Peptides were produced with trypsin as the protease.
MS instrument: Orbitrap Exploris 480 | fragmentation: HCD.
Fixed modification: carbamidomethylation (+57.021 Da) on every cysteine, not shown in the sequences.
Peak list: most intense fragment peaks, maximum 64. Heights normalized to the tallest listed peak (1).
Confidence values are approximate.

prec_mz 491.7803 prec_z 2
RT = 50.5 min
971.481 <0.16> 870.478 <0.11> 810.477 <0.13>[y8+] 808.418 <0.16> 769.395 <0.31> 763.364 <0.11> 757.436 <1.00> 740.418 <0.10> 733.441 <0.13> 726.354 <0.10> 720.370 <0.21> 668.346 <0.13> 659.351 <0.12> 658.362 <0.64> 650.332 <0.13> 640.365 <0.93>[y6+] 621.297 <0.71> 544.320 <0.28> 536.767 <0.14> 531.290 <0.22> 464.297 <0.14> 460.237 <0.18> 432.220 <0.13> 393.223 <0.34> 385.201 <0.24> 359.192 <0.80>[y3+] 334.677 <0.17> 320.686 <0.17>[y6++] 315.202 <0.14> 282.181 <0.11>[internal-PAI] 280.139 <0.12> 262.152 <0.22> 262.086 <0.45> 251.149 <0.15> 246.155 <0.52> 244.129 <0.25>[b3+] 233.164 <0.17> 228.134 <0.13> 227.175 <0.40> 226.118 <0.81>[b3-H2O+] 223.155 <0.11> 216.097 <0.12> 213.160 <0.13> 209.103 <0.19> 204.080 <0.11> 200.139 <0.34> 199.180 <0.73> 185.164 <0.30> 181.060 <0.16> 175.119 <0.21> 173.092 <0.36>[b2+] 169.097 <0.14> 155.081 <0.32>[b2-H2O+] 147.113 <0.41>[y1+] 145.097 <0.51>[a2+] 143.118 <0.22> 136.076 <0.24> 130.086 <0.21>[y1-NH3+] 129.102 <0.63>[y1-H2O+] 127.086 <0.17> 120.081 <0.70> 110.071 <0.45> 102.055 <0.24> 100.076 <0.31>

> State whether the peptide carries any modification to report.
No reportable modification.

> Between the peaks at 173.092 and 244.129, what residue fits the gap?
Spacing 71.037 -> alanine (A), residue mass 71.037.

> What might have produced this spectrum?
* ATAVPAIPDK (0.99)